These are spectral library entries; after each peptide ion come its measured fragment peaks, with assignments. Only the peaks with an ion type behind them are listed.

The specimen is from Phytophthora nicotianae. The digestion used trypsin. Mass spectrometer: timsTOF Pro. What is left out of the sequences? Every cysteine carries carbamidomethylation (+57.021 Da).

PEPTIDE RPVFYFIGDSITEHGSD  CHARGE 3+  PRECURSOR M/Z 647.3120
332.184 2 b5^2+
415.161 4 y4
500.302 5 b4
544.201 5 y5
565.756 4 y11^2+
641.306 2 p-18^3+
645.248 27 y6
663.363 39 b5
758.335 13 y7
782.443 3 a6
792.412 3 b6-18
810.431 100 b6
827.354 2 y8-18
845.368 12 y8
923.517 18 b7
960.392 18 y9
980.546 2 b8
999.410 12 y10-18
1017.416 77 y10
1095.574 8 b9
1130.501 3 y11
1164.590 11 b10-18
1182.601 18 b10
1277.576 3 y12
1396.713 2 b12
1806.888 2 b16
Estimated confidence: high

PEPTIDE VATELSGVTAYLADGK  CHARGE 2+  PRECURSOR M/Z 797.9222
302.135 3 y3-17
319.156 3 y3
383.196 8 b4-18
390.202 10 y4
486.294 9 a5
496.281 11 b5-18
503.282 14 y5
514.291 19 b5
573.323 11 a6
583.307 10 b6-18
601.319 12 b6
640.338 6 b7-18
658.344 14 b7
666.345 20 y6
729.415 6 a8
737.382 22 y7
739.396 8 b8-18
757.408 19 b8
820.420 3 y8-18
838.431 72 y8
858.455 4 b9
911.494 4 b10-18
929.505 3 b10
937.498 17 y9
994.520 69 y10
1081.556 100 y11
1092.550 4 b11
1194.634 40 y12
1323.673 11 y13
1406.716 17 y14-18
1594.829 70 p
Estimated confidence: high